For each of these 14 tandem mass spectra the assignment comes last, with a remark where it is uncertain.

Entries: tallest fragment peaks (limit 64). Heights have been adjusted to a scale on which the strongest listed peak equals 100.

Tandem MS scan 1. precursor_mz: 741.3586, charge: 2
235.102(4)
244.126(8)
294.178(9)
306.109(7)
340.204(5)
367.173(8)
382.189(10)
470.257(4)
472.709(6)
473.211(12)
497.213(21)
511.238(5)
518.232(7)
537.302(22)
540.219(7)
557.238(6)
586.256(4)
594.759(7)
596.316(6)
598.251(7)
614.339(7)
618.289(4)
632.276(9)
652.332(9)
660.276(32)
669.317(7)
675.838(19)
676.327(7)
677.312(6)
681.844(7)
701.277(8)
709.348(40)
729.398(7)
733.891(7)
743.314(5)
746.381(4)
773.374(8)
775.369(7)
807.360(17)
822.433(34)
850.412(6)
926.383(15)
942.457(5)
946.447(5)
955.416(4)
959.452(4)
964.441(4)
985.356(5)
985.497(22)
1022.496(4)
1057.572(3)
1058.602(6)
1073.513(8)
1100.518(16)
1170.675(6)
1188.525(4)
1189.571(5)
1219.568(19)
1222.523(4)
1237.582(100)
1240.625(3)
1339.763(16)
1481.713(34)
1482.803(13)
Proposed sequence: MLHDYIGDKDFK - very high, 99%
Modifications: none
Calculated mass: 1480.7021 Da
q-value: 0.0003
Order taken from the database: F11-K12
Assignments: {"y2": 294.178, "y4": 537.302, "y5": 652.332, "y6": 709.348, "y7": 822.433, "y8": 985.497, "y9": 1100.518, "y10": 1237.582, "y11 2+": 675.838, "b3": 382.189, "b4": 497.213, "b5": 660.276, "b6": 773.374, "b8 2+": 473.211, "b9": 1073.513, "b10": 1188.525, "y10-H2O": 1219.568, "b10-NH3 2+": 586.256, "precursor": 1481.713}

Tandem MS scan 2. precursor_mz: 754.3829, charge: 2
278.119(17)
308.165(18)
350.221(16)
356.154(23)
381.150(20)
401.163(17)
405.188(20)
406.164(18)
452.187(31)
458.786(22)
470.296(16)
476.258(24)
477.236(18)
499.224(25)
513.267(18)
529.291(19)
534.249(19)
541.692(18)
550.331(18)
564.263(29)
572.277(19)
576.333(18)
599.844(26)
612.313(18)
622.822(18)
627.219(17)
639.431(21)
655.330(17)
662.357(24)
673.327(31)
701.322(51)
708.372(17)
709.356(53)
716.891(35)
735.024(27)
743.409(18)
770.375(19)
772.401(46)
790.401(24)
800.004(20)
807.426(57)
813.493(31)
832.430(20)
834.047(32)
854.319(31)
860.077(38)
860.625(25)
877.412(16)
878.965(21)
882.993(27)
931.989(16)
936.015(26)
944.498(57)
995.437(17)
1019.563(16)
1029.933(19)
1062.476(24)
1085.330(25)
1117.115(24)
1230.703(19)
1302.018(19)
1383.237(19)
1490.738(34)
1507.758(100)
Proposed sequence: TYDALHVFDWIK - high, 90%
Modifications: none
Calculated mass: 1506.7507 Da
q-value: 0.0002
Order taken from the database: T1-A4, F8-D9, W10-K12
Assignments: {"y5": 708.372, "y6": 807.426, "y7": 944.498, "y8 2+": 529.291, "b5": 564.263, "b6": 701.322, "b9": 1062.476, "y6-NH3": 790.401, "a6": 673.327, "precursor": 1507.758}

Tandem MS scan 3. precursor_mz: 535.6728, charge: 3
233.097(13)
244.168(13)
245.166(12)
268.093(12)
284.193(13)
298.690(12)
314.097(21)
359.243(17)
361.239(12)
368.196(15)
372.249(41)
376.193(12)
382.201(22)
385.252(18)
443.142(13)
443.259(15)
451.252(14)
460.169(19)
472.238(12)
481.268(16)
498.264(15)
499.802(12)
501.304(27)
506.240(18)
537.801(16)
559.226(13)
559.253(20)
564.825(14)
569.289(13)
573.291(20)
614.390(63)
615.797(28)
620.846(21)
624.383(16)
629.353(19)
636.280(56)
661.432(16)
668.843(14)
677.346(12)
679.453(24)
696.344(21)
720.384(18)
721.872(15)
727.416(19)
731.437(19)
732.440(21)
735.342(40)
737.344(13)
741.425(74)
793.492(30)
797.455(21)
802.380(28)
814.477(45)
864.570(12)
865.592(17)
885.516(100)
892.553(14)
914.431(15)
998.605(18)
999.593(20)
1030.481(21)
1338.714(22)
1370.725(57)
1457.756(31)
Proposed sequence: GLLKPGLNVVLEKPK - high, 90%
Modifications: none
Calculated mass: 1604.0025 Da
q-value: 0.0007
Order taken from the database: G1-L3, K4-L7, E12-K13, P14-K15
Assignments: {"y2": 244.168, "y4": 501.304, "y5": 614.390, "b3": 284.193, "b7": 679.453, "b8": 793.492, "b9": 892.553, "y5-H2O 2+": 298.690, "b7-H2O": 661.432, "a9": 864.570}

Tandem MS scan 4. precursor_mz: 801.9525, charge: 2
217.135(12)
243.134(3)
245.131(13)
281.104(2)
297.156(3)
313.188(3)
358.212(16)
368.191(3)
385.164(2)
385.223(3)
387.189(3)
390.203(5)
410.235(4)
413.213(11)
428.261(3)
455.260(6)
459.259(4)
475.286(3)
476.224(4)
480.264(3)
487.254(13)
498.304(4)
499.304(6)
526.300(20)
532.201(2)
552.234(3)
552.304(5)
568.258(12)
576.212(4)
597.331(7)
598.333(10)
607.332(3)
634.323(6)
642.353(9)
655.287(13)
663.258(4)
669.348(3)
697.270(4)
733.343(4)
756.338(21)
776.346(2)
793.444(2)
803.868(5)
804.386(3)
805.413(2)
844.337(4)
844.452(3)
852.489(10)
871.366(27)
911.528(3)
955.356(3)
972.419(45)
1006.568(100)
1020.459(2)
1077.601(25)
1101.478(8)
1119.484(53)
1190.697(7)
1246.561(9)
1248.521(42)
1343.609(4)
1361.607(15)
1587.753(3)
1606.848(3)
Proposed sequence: AAAAGALAPGPLPDLAAR - high, 90%
Modifications: none
Calculated mass: 1601.8889 Da
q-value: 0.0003
Order taken from the database: A1-A6, P11-L12, P13-R18
Assignments: {"y6": 642.353, "y8": 852.489, "y9 2+": 455.260, "y10": 1006.568, "y11": 1077.601, "y12": 1190.697, "b6": 413.213, "b7": 526.300, "b8": 597.331, "a7": 498.304, "precursor-NH3 2+": 793.444, "internal AGAL": 313.188}

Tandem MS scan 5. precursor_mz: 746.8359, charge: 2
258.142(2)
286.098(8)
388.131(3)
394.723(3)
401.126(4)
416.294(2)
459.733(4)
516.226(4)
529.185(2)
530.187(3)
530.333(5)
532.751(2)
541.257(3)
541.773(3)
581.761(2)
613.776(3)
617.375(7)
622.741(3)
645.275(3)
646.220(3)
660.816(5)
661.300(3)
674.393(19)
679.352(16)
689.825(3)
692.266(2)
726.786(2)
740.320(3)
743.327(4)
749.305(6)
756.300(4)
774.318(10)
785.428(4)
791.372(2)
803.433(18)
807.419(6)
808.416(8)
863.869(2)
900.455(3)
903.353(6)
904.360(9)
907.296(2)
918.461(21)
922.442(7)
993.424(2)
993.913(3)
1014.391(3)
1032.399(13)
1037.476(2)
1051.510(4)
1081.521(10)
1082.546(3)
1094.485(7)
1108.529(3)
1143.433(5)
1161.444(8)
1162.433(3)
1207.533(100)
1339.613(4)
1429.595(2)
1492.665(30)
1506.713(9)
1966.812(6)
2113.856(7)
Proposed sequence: EKEEEEEEEKGK - high, 90%
Modifications: none
Calculated mass: 1491.6577 Da
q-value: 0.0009
Order taken from the database: E1-K2, K10-K12
Assignments: {"b2": 258.142, "b4": 516.226, "b5": 645.275, "b6": 774.318, "b7": 903.353, "b8": 1032.399, "b9": 1161.444, "b6-H2O": 756.300, "b8-H2O": 1014.391, "b9-H2O": 1143.433, "precursor": 1492.665}

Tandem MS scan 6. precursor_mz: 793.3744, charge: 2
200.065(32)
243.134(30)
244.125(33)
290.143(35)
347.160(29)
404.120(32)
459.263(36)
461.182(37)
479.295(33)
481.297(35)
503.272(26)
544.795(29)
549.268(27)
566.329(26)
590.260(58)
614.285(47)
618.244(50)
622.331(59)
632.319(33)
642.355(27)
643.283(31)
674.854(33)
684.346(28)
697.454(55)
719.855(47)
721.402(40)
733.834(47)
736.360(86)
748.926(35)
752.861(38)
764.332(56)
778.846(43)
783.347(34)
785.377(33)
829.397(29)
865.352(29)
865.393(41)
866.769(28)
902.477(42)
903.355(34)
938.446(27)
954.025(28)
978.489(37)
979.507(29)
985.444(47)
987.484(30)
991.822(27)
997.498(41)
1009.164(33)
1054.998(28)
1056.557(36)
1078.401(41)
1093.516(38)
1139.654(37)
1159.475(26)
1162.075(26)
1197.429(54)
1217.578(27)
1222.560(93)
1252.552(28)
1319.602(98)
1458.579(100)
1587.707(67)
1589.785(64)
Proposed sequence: SLYEDLEDYPSVR - high, 90%
Modifications: none
Calculated mass: 1584.7308 Da
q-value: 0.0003
Order taken from the database: S1-Y3, L6-E7, D8-R13
Assignments: {"y6": 736.360, "y8": 978.489, "y9": 1093.516, "y10": 1222.560}

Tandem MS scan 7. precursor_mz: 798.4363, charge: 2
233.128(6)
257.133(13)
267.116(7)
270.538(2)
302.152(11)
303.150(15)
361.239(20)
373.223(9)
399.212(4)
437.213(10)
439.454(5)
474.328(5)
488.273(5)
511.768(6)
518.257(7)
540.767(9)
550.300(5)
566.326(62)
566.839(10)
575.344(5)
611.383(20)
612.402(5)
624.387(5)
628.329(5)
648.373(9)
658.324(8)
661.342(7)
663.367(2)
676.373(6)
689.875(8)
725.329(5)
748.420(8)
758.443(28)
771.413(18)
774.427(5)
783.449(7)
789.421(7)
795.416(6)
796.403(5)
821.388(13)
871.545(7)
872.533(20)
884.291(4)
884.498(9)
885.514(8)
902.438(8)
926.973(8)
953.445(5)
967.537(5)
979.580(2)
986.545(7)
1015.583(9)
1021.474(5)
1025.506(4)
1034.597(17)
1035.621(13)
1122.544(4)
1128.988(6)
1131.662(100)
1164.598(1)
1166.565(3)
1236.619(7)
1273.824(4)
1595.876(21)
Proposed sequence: GLMYPYIFHILTK - very high, 99%
Modifications: none
Calculated mass: 1594.8582 Da
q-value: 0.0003
Order taken from the database: G1-M3, L11-K13
Assignments: {"y3": 361.239, "y4": 474.328, "y5": 611.383, "y6": 758.443, "y7": 871.545, "y8": 1034.597, "y9": 1131.662, "y9 2+": 566.326, "b3": 302.152, "b6": 725.329, "b9": 1122.544, "precursor-H2O 2+": 789.421, "internal PYIFHI": 771.413}

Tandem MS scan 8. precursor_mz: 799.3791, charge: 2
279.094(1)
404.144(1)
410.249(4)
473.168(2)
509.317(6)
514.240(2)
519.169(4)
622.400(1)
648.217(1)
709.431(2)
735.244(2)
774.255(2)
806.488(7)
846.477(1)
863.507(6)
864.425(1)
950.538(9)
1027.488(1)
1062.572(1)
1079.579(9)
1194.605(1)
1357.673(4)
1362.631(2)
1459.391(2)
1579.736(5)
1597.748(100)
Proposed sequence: (pyro)-QEYDEGGPSIVHRK - high, 90%
Modifications: cyclisation to pyroglutamate on the N-terminus
Calculated mass: 1596.7532 Da
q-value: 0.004
Order taken from the database: Q1-E2, G6-K14
Assignments: {"y9": 950.538, "y10": 1079.579, "y11": 1194.605, "y12": 1357.673, "b3": 404.144, "b4": 519.169, "b5": 648.217, "y7-NH3 2+": 410.249, "y10-NH3": 1062.572, "precursor": 1597.748}

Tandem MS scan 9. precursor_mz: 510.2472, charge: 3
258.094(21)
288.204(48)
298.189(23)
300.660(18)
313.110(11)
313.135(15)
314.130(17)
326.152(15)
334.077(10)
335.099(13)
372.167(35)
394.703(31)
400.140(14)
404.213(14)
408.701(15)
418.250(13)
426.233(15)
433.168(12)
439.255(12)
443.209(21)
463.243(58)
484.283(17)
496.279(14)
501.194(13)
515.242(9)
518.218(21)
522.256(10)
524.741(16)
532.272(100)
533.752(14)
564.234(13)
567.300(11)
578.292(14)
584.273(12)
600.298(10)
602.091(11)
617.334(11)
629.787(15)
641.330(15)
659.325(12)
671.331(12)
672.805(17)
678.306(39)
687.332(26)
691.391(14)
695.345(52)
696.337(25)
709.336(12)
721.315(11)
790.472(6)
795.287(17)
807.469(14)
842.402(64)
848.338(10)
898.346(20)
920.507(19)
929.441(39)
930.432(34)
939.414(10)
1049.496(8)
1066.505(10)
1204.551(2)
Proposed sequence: SEAAAAAAGAASDPAAAR - very low, 30% or YYAEVEAGIEDLR with an M+1 precursor - very low, 5%
Another sequence also explains some of the peaks.
Assignments under the best match: {"y6": 600.298, "y6 2+": 300.660, "y7": 687.332, "b11": 842.402, "b12": 929.441}

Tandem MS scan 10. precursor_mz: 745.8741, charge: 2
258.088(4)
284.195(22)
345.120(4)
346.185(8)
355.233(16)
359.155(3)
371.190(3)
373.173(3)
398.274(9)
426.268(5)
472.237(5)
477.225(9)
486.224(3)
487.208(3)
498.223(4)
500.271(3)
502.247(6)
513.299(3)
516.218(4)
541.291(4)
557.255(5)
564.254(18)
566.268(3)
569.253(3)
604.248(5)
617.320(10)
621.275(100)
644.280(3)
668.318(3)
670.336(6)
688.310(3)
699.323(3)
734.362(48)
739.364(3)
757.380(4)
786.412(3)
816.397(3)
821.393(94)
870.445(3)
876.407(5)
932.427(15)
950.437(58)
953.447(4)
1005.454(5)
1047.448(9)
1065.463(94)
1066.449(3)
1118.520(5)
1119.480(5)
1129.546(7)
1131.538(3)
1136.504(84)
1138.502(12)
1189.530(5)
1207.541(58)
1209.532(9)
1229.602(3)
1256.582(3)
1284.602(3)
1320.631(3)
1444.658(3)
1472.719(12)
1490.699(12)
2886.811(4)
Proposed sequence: GILAADESIGSMGNR - high, 90%
Modifications: none
Calculated mass: 1489.7195 Da
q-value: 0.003
Order taken from the database: G1-I2, G13-R15
Assignments: {"y3": 346.185, "y4": 477.225, "y5": 564.254, "y6": 621.275, "y7": 734.362, "y8": 821.393, "y9": 950.437, "y10": 1065.463, "y11": 1136.504, "y12": 1207.541, "y13": 1320.631, "b3": 284.195, "b4": 355.233, "b5": 426.268, "b6": 541.291, "b7": 670.336, "b8": 757.380, "b9": 870.445, "y6-NH3": 604.248, "y9-H2O": 932.427, "y10-H2O": 1047.448, "y11-NH3": 1119.480, "y12-H2O": 1189.530, "b8-H2O": 739.364, "a5": 398.274, "a6": 513.299, "internal LAAD": 371.190}

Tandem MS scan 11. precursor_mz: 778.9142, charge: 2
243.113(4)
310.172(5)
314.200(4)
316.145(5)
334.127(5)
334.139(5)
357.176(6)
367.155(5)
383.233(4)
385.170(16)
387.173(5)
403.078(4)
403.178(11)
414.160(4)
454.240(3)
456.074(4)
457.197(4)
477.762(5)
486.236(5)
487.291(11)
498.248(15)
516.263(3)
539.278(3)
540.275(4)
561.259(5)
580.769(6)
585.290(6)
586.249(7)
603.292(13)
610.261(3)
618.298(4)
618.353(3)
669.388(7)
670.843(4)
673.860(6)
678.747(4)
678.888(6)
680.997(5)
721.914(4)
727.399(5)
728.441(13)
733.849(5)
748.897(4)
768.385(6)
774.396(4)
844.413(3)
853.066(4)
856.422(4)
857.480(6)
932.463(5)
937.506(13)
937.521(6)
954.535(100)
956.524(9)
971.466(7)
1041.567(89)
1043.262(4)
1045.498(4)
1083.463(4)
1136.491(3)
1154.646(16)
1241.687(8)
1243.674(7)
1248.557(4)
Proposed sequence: DSISLSPEQLAQLR - very high, 99%
Modifications: none
Calculated mass: 1555.8206 Da
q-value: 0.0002
Order taken from the database: D1-I3, Q9-L10, A11-R14
Assignments: {"y4": 487.291, "y6": 728.441, "y7": 857.480, "y8": 954.535, "y8 2+": 477.762, "y9": 1041.567, "y10": 1154.646, "y11": 1241.687, "b3": 316.145, "b4": 403.178, "b5": 516.263, "b6": 603.292, "y8-NH3": 937.506, "b4-H2O": 385.170, "b5-H2O": 498.248, "b6-H2O": 585.290, "internal PEQLA": 539.278}

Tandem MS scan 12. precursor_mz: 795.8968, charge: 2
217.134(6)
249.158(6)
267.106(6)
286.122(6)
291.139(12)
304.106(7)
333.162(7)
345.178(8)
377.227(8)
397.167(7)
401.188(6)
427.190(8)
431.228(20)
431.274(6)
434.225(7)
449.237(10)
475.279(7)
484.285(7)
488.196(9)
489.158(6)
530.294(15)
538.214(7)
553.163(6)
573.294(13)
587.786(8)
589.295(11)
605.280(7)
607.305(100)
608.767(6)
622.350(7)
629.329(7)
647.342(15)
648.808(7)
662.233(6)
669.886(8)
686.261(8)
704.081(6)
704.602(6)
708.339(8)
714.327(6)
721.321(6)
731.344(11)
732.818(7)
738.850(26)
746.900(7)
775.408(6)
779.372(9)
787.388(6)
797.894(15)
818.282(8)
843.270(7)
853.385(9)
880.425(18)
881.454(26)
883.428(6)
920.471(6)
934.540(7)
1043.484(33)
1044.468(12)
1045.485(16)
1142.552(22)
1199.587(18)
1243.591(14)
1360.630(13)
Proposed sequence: LYATVYC(cam)IPFSEK - high, 90%
Modifications: carbamidomethylation on C7
Calculated mass: 1589.7800 Da
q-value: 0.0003
Order taken from the database: L1-A3, C7-I8, P9-K13
Assignments: {"y5": 607.305, "y7": 880.425, "y8": 1043.484, "y9": 1142.552, "y10": 1243.591, "b4": 449.237, "y3-H2O": 345.178, "y5-H2O": 589.295, "y11-H2O 2+": 648.808, "b4-H2O": 431.228, "b5-H2O": 530.294, "b7-H2O": 853.385, "a2": 249.158, "precursor-NH3 2+": 787.388}

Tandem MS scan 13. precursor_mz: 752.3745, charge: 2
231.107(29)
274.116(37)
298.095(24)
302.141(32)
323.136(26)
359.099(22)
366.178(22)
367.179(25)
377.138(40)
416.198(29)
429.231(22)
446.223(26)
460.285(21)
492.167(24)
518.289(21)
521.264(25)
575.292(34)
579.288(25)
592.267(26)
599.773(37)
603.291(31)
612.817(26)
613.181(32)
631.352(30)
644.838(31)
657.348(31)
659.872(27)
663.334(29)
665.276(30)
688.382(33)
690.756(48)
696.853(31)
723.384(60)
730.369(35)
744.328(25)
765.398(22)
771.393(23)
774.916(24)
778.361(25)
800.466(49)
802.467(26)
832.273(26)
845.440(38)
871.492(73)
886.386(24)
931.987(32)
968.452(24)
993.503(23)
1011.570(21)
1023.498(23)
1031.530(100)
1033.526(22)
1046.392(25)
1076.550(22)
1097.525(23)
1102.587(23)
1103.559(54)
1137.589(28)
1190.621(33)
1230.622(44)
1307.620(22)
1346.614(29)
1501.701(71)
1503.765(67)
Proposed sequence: LC(cam)QAC(cam)ALLDGLNR - high, 90%
Modifications: carbamidomethylation on C2 and carbamidomethylation on C5
Calculated mass: 1502.7334 Da
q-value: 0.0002
Order taken from the database: L1-C2, L7-R13
Assignments: {"y7": 800.466, "y8": 871.492, "y9": 1031.530, "y10": 1102.587, "y11": 1230.622}

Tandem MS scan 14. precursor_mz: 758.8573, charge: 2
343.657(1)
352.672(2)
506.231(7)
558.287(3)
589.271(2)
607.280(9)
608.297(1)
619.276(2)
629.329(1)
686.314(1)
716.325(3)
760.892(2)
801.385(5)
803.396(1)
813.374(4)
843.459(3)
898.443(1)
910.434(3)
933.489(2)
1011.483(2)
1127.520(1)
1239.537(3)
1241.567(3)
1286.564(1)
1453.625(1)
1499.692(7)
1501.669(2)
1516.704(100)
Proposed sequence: RSFDTPPPPMDEK - very high, 99%
Modifications: none
Calculated mass: 1515.7028 Da
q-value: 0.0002
Order taken from the database: R1-D4, P9-D11, E12-K13
Assignments: {"y5": 619.276, "y6": 716.325, "y7": 813.374, "y8": 910.434, "y9": 1011.483, "b4": 506.231, "b5": 607.280, "b6 2+": 352.672, "b7": 801.385, "b8": 898.443, "b11": 1241.567, "b5-H2O": 589.271, "b6-H2O": 686.314, "precursor": 1516.704}

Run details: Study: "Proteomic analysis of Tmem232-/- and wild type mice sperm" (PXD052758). This sample is of Mus musculus origin. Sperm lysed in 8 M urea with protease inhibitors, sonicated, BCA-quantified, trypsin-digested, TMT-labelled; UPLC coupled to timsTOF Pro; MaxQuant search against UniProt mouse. Protease used: trypsin. Acquisition was done on timsTOF Pro. Fragment peaks have been charge-reduced to 1+ wherever their charge could be determined.